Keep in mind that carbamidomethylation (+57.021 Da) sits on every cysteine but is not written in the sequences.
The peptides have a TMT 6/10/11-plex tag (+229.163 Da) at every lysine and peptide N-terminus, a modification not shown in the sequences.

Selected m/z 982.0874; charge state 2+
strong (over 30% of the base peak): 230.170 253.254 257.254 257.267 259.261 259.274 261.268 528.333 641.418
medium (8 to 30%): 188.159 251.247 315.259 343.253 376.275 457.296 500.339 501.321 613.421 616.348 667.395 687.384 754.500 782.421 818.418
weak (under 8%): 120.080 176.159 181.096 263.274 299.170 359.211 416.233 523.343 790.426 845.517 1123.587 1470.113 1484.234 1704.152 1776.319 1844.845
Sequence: LNAIILSNIDGSFK - almost certain
Mods: only the fixed ones
Molecular formula: C84[13C]8H153N19[15N]2O25
Monoisotopic mass: 1962.1556 Da
Intensity explained: 36%
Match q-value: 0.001
Taxon: Mytilus galloprovincialis
Measured neutral mass: 1962.160 Da
What each peak is: y1 376.28 | y2 523.34 | y4 667.40 | y5 782.42 | b1 343.25 | b2 457.30 | b3 528.33 | b4 641.42 | b5 754.50 | a1 315.26 | a3 500.34 | a4 613.42 | NAI internal 299.17 | immonium F 120.08 | cleaved tag 230.17

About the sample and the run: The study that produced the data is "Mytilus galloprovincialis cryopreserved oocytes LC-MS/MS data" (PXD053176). The biological material was derived from Mytilus galloprovincialis. Sample conditions: material: oocytes; multiplexed conditions: seawater control, DMSO 1.5 M, ethylene glycol 1.5 M, each cryoprotectant with flash freezing or monitored slow freezing; fraction: 7. The enzyme used for digestion was trypsin. Instrument: LTQ Orbitrap Elite.